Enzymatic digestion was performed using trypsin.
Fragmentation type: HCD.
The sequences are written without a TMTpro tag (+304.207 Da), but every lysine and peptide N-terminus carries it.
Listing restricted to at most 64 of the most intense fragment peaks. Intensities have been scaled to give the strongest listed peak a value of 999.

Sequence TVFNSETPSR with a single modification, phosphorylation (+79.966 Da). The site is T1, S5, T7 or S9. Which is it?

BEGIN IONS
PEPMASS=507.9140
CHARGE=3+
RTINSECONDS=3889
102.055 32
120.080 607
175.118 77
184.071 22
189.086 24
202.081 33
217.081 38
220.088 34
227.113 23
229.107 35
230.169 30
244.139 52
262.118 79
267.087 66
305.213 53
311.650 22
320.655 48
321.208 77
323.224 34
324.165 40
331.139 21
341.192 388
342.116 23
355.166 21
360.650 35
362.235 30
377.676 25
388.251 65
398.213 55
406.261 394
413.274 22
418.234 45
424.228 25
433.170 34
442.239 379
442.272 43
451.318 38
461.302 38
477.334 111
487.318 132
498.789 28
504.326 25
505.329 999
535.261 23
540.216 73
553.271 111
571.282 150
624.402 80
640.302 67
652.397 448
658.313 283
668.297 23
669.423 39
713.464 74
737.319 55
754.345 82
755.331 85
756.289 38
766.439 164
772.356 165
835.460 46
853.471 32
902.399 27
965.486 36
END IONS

The signal assigned to y3 2+ at 220.088 and y2 at 342.116 is compatible with S9 and not with T7. Checked against y3 2+ at 220.088, y4 at 540.216 and b5 at 853.471: S9 fits, no fit for S5. Putting the modification on S9 matches b1 at 406.261, b2 at 505.329 and b3 at 652.397; putting it on T1 does not. The answer is S9, corresponding to TVFNSETPS[+79.9663]R.

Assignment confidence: 99%
Peak assignments:
- imm. E, 102.06
- imm. F, 120.08
- y1, 175.12
- int(NS-H2O), 184.07
- int(SE-CO), 189.09
- int(NS), 202.08
- int(SE), 217.08
- y3 2+, 220.09
- y2-H3PO4, 244.14
- int(FN), 262.12
- whole tag, 305.21
- y3-H3PO4, 341.19
- y2, 342.12
- b1, 406.26
- y4-H3PO4, 442.24
- a2, 477.33
- b2-H2O, 487.32
- b2, 505.33
- y4, 540.22
- y5-H3PO4, 571.28
- a3, 624.40
- b3, 652.40
- y6-H3PO4, 658.31
- y6, 756.29
- b4, 766.44
- y7-H3PO4, 772.36
- b5-H2O, 835.46
- b5, 853.47
- b6-NH3, 965.49